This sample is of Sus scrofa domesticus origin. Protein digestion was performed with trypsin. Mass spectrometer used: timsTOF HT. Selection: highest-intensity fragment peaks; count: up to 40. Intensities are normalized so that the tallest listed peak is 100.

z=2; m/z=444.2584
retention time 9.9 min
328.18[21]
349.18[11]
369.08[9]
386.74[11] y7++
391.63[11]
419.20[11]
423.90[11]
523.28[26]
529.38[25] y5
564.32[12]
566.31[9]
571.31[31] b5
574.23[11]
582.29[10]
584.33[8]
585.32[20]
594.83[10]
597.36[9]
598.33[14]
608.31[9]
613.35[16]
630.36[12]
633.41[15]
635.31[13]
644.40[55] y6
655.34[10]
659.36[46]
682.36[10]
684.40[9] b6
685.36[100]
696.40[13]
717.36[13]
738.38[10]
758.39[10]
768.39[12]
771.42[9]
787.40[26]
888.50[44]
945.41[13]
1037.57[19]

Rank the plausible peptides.
1) DKDIVIGK	firm

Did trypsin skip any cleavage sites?
Missed cleavage count: 1; located after K2.

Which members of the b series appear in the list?
b5 and b6.